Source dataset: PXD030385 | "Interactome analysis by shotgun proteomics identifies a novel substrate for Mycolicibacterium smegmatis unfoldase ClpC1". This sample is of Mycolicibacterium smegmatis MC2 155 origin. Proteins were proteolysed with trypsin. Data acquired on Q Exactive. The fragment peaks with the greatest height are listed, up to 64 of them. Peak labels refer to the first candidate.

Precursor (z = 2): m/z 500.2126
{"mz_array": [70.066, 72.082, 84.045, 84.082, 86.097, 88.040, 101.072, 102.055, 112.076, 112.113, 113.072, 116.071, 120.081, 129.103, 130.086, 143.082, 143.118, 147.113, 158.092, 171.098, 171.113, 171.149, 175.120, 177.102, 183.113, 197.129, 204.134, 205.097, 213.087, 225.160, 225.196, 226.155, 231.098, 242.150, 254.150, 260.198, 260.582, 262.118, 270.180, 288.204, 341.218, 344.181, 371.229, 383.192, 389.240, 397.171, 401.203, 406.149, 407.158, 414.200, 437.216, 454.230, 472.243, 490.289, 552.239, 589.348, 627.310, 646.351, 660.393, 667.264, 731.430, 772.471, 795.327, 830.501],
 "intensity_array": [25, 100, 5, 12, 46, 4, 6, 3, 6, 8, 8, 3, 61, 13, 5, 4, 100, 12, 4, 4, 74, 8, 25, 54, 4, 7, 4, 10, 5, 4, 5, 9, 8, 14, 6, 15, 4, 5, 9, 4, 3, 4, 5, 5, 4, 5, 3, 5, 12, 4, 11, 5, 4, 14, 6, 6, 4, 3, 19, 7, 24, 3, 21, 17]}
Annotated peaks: 175.120 is y1 +R; 437.216 is y3 +FD; 552.239 is y4 +D; 667.264 is y5 +D; 795.327 is y7 +GA; 205.097 is b2 +GF; 262.118 is b3 +G; 158.092 is y1-NH3; 177.102 is a2; 88.040 is imm. D; 120.081 is imm. F
Top hit: GFGADDFDR (0.99)
Formula: C43H58N12O16
Precursor mass error: +1.3 ppm
Bonds covered: 6 of 8
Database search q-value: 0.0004
Protein: Serine hydroxymethyltransferase (glyA, A0R2V7)
Protein positions: 431-439
Taxon: Mycolicibacterium smegmatis
Order not fixed by the main ion series: G1-F2, F7-D8